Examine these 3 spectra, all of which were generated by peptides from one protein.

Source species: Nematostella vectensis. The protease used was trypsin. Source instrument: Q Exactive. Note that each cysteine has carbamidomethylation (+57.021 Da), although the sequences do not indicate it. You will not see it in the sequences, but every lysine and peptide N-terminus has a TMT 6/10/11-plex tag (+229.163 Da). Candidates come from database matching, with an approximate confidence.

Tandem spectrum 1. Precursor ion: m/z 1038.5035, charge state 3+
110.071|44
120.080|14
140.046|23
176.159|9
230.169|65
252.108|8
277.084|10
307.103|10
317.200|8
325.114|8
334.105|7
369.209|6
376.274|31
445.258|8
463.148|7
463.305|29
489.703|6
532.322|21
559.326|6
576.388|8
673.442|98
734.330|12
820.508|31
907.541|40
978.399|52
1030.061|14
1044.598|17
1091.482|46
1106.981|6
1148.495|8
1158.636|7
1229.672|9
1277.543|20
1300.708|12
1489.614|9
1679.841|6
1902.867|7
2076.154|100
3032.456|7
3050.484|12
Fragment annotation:
376.274	y1 +K
463.305	y2 +S
576.388	y3 +L
673.442	y4 +P
820.508	y5 +F
907.541	y6 +S
1044.598	y7 +H
1158.636	y8 +N
1229.672	y9 +A
1300.708	y10 +A
317.200	b1 +S
445.258	b2 +Q
734.330	b4 +CE
978.399	b6 +ED
1091.482	b7 +I
1148.495	b8 +G
1277.543	b9 +E
1489.614	b11-CH4SO
252.108	internal NH
277.084	internal EM(ox)
334.105	internal GEM(ox)
463.148	internal GEM(ox)E
110.071	imm. H
120.080	imm. F
230.169	whole tag
Interpretation: SQCEEDIGEM(ox)ELFAANHSFPLSK
Reliability: secure, 99%

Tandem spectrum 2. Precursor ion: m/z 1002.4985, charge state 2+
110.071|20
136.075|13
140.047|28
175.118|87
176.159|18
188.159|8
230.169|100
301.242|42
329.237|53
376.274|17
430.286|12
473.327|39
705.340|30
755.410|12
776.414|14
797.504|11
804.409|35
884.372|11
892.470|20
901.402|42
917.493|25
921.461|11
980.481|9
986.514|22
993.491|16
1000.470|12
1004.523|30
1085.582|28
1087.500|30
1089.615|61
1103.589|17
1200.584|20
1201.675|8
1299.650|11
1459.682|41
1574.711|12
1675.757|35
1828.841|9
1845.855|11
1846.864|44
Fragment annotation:
175.118	y1 +R
901.402	y7
1000.470	y8 +V
1087.500	y9 +S
1200.584	y10 +I
1299.650	y11 +V
1459.682	y12 +C
1574.711	y13 +D
1675.757	y14 +T
329.237	b1 +V
430.286	b2 +T
705.340	b4 +DC
804.409	b5 +V
917.493	b6 +I
1004.523	b7 +S
1103.589	b8 +V
884.372	y7-NH3
986.514	b7-H2O
1085.582	b8-H2O
301.242	a1
776.414	a5
993.491	precursor-H2O++
136.075	imm. Y
230.169	whole tag
Interpretation: VTDCVISVPSYYTDR
Reliability: secure, 99%

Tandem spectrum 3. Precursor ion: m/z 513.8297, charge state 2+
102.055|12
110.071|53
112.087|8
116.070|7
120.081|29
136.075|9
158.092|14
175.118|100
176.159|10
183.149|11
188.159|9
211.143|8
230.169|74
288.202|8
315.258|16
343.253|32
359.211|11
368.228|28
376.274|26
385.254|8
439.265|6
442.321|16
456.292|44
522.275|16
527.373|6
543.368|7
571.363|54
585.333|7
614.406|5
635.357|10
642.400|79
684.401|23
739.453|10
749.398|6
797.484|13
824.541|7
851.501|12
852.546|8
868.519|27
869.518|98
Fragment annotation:
175.118	y1 +R
288.202	y2 +L
385.254	y3 +P
456.292	y4 +A
585.333	y5 +E
684.401	y6 +V
343.253	b1 +L
442.321	b2 +V
571.363	b3 +E
642.400	b4 +A
739.453	b5 +P
158.092	y1-NH3
368.228	y3-NH3
439.265	y4-NH3
315.258	a1
543.368	a3
614.406	a4
183.149	internal PL-CO
211.143	internal PL
102.055	imm. E
112.087	imm. R-NH3
230.169	whole tag
Interpretation: LVEAPLR
Reliability: secure, 99%

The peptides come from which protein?
Uncharacterized protein (NEMVEDRAFT_v1g233881, A7RFJ9).

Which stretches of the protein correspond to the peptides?
VTDCVISVPSYYTDR (137-151), LVEAPLR (314-320), SQCEEDIGEMELFAANHSFPLSK (406-428).

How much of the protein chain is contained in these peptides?
Sequence coverage: 45/843 residues, 5%.